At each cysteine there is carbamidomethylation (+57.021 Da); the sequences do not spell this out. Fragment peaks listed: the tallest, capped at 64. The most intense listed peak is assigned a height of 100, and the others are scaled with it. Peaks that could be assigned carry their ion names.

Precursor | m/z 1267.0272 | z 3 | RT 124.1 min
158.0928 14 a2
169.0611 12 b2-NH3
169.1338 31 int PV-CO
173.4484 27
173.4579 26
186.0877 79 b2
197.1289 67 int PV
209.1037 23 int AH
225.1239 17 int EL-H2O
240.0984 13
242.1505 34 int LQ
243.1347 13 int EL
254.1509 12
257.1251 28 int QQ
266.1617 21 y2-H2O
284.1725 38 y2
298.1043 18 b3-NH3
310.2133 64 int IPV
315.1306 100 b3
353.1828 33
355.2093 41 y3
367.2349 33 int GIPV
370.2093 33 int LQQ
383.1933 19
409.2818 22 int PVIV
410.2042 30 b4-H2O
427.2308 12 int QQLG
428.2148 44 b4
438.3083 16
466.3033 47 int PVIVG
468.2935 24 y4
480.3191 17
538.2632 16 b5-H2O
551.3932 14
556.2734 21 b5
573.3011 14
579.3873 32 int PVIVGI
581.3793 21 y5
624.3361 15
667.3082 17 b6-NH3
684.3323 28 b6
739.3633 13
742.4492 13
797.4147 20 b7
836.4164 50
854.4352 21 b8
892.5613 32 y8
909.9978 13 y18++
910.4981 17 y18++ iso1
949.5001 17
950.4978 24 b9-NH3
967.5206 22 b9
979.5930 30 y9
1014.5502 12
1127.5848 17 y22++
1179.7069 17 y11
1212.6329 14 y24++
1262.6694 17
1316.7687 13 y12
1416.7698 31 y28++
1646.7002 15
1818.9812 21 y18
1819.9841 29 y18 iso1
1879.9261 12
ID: NAELQQLGIPVIVGIYGTNPAGGGYHSISPTILIAHK (0.99)
PTMs: none | Elemental formula: C173H276N46O50 | Calculated mass: 3798.0468 Da | Precursor error: +3.4 ppm | Matched intensity: 79% | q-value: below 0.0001 | From protein: Glutaconyl-CoA decarboxylase subunit alpha (gcdA, D5RC23) | Location: 172-208 | Species: Fusobacterium nucleatum | Observed mass: 3798.060 Da | Residues whose order the peaks leave open: N1-A2, P10-V13, G14-I15, Y16-N19, P20-Y25, S27-I28, P30-I32, H36-K37

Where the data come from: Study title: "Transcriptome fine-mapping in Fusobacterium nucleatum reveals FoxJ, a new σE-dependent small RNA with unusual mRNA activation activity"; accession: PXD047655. Source organism: Fusobacterium nucleatum subsp. nucleatum ATCC 23726. The peptides result from digestion with trypsin. Spectra from Orbitrap Fusion, fragmentation method HCD.